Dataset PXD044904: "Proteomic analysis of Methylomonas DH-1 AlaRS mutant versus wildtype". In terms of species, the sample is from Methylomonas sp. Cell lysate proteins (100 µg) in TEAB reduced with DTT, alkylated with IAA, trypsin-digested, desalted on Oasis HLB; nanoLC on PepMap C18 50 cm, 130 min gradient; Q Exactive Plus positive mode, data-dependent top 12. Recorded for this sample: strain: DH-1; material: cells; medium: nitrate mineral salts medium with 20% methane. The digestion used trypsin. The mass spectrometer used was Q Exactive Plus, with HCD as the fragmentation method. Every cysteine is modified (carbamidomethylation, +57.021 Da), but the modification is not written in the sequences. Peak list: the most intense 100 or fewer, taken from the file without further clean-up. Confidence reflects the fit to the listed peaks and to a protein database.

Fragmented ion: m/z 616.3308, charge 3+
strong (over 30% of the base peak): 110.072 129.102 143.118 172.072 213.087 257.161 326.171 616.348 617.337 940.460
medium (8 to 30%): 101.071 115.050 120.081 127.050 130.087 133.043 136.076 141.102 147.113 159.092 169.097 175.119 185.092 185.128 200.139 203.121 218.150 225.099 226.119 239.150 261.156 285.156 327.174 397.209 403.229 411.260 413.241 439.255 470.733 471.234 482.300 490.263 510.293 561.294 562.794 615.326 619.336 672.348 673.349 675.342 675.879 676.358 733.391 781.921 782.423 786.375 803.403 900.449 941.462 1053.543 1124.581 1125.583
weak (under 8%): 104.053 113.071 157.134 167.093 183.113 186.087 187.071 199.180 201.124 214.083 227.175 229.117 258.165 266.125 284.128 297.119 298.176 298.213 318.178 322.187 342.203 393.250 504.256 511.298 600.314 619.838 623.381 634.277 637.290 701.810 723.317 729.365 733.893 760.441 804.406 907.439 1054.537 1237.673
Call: GGGIPDLIAIHQNASGQAK, firm
Chemical formula: C79H131N25O26 | Mass error: +0.5 ppm | Bond coverage: 16 of 18 | Protein: Ketol-acid reductoisomerase (NADP(+)) (ilvC, A0A177MXR0) | Protein positions: 143-161
Marked peaks: 147.113 is y1, 218.150 is y2, 403.229 is y4, 490.263 is y5, 561.294 is y6, 675.342 is y7, 803.403 is y8, 940.460 is y9, 470.733 is y9 2+, 1053.543 is y10, 1124.581 is y11, 562.794 is y11 2+, 1237.673 is y12, 619.336 is y12 2+, 675.879 is y13 2+, 733.391 is y14 2+, 781.921 is y15 2+, 115.050 is b2, 172.072 is b3, 285.156 is b4, 129.102 is y1-H2O, 130.087 is y1-NH3, 200.139 is y2-H2O, 201.124 is y2-NH3, 786.375 is y8-NH3, 257.161 is a4, 298.213 is LIA internal, 322.187 is AIH internal, 326.171 is IPD internal, 342.203 is DLI internal, 413.241 is DLIA internal, 439.255 is IPDL internal, 510.293 is PDLIA internal, 623.381 is PDLIAI internal, 101.071 is immonium Q, 110.072 is immonium H, 258.165 is a4 isotope, 327.174 is IPD internal isotope, 471.234 is y9 2+ isotope, 511.298 is PDLIA internal isotope, 619.838 is y12 2+ isotope, 733.893 is y14 2+ isotope, 782.423 is y15 2+ isotope, 804.406 is y8 isotope, 941.462 is y9 isotope, 1054.537 is y10 isotope, 1125.583 is y11 isotope